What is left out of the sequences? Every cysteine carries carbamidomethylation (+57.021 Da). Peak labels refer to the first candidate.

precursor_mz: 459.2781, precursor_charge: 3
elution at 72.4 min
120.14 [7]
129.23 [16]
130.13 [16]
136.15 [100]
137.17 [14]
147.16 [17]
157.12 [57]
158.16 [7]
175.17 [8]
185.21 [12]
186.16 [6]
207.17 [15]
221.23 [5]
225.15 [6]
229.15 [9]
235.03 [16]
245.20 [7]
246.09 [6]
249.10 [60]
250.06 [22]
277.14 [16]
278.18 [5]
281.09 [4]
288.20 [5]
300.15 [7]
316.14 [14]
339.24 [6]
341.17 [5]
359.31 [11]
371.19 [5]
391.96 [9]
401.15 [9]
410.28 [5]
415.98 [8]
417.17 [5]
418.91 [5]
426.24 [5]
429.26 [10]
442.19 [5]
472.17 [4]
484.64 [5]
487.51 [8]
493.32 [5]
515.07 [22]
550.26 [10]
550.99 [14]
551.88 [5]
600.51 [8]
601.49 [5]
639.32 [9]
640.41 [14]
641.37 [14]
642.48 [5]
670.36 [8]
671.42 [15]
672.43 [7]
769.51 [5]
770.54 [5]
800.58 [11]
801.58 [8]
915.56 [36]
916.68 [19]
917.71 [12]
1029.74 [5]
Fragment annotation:
136.15  imm Y
147.16  y1
229.15  y2-NH3
249.10  a2
277.14  b2
359.31  y3
391.96  y7-H2O^2+
401.15  y7^2+
487.51  y4
515.07  y9^2+
550.26  y10^2+
600.51  y5
671.42  y6
672.43  y6 isotope
800.58  y7
915.56  y8
916.68  y8 isotope
Putative peptide: LYAIDEAIKLVK - almost certain, 99%
PTMs: none
Monoisotopic mass: 1374.8123 Da
Error: +0.2 ppm
Source protein: Large ribosomal subunit protein uL1 (rplA, A9W8M1)
Location: 20-31
Species: Methylorubrum extorquens
Order taken from the database: L1-Y2, L10-V11

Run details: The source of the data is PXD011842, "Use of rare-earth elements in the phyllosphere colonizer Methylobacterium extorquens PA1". Species of origin: Methylorubrum extorquens PA1. Enzyme: trypsin. Mass spectrometer: Orbitrap Fusion. Fragmentation method: HCD. The fragment scans are low resolution (about ±0.5 m/z).